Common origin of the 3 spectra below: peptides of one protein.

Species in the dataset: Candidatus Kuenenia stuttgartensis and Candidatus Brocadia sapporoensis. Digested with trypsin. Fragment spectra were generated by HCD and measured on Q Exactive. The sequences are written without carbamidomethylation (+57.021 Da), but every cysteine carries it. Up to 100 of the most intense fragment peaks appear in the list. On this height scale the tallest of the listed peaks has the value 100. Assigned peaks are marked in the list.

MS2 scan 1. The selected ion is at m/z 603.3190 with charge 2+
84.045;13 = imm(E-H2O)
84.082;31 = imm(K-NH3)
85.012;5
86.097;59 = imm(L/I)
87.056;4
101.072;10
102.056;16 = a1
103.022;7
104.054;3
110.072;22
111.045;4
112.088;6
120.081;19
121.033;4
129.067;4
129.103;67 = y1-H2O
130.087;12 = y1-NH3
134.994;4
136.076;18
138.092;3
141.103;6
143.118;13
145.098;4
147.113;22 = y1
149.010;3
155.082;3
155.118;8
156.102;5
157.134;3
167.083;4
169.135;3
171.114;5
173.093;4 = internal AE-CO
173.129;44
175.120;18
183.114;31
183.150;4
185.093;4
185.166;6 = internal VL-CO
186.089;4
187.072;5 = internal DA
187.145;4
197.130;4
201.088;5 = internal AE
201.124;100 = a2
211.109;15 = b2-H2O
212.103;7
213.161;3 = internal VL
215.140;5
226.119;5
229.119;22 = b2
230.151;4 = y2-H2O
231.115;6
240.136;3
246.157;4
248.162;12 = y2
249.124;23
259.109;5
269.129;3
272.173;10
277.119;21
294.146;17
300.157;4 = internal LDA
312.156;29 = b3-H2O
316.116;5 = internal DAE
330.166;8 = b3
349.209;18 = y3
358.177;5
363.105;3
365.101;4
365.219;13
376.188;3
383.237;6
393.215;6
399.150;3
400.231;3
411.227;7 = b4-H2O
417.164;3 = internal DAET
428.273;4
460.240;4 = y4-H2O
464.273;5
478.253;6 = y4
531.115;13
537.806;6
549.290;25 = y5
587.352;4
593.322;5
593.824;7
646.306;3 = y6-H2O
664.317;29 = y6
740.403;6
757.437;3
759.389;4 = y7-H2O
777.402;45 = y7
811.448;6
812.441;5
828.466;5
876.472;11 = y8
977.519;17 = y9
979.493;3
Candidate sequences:
1. EVTVLDAETTK (near certain)

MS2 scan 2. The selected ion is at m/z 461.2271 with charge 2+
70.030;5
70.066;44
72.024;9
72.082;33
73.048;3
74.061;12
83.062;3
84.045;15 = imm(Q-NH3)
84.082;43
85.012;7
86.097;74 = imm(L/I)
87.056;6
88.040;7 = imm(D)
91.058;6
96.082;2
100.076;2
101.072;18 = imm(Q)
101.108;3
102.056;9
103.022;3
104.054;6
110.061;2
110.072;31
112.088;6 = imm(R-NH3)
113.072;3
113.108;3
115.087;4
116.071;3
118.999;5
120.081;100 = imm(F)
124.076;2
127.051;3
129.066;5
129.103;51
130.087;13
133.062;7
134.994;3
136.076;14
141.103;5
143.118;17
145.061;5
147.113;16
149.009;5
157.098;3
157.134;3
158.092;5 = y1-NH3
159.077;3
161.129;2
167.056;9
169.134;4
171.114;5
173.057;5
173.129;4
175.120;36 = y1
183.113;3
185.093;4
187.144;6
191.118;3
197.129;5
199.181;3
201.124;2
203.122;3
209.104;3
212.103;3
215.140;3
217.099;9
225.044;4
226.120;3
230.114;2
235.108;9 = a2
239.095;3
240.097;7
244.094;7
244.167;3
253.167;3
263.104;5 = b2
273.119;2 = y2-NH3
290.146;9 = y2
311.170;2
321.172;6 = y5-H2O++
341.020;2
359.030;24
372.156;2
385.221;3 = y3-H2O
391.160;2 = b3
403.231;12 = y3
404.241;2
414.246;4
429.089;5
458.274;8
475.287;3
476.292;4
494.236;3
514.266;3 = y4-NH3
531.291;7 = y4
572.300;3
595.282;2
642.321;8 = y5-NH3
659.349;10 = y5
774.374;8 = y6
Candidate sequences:
1. FDQQLDR (near certain)

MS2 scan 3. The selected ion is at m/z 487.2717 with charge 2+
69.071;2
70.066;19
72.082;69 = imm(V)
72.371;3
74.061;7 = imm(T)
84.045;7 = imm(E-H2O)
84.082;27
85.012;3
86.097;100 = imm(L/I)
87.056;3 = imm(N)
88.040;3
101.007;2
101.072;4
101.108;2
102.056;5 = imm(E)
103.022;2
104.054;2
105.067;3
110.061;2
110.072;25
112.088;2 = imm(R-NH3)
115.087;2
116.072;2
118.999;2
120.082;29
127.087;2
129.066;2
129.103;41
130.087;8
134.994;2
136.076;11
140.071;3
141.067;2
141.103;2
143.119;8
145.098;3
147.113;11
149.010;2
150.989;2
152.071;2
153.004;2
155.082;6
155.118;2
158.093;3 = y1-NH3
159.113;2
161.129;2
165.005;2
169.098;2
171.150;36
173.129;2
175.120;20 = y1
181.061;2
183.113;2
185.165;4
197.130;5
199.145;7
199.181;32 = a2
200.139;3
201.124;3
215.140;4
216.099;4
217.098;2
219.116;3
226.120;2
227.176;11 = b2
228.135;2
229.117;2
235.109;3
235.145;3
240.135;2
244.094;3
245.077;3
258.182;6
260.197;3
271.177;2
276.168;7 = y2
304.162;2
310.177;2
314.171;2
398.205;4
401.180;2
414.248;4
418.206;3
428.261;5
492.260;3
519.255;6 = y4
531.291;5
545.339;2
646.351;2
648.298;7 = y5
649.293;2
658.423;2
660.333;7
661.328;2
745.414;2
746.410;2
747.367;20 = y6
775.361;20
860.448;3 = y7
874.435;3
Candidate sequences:
1. IIVENETR (near certain)
Likely also present: VVDEINER, 2+, precursor 487.25. Ions: b2 199.145, y2 304.162, b3 314.171, y3 418.206, y4 531.291, y5 660.333, y6 775.361, y7 874.435

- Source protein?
  SPFH domain / Band 7 family protein (KsCSTR_06140, Q1PZW5, Kuenenia stuttgartiensis).

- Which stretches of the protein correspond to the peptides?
  IIVENETR (138-145), FDQQLDR (198-204), EVTVLDAETTK (253-263).

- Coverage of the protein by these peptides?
  The sequence coverage is 26 of 411 residues, equal to 6%.